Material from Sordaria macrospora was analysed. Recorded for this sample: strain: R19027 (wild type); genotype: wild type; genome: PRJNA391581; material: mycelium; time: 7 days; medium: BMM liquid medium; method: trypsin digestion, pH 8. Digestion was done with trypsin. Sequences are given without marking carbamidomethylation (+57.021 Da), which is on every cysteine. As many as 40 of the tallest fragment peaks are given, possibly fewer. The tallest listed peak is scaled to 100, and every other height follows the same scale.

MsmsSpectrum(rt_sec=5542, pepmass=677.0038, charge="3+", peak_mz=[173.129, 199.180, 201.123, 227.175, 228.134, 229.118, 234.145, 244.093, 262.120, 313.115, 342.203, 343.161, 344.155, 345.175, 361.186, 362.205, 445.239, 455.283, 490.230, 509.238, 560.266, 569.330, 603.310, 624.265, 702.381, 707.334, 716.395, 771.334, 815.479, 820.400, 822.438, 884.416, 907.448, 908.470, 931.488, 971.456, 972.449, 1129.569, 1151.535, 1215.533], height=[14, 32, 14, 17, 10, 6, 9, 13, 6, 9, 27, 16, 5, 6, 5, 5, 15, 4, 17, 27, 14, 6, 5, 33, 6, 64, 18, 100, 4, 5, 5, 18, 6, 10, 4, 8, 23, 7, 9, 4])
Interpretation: LLDLNFVDQSIFDM(ox)QSK
Conf.: almost certain
Modifications: oxidation on M14; Molecular formula: C90H141N21O30S; Calculated monoisotopic mass: 2027.9874 Da; Precursor error: +1.1 ppm; Cleavages seen: 13 of 16; Source protein: Glutaminase GtaA (SMACR_06286, A0A8S8ZZ04); Taxon: Sordaria macrospora
Peaks accounted for: 234.145 = y2, 362.205 = y3, 509.238 = y4, 624.265 = y5, 771.334 = y6, 884.416 = y7, 971.456 = y8, 227.175 = b2, 342.203 = b3, 455.283 = b4, 569.330 = b5, 716.395 = b6, 815.479 = b7, 345.175 = y3-NH3, 445.239 = y4-CH4SO, 560.266 = y5-CH4SO, 707.334 = y6-CH4SO, 907.448 = y8-CH4SO, 199.180 = a2, 173.129 = int SI-CO, 201.123 = int SI, 228.134 = int LN, 229.118 = int LD, 244.093 = int DQ, 262.120 = int NF, 343.161 = int DLN, 361.186 = int NFV, 490.230 = int DLNF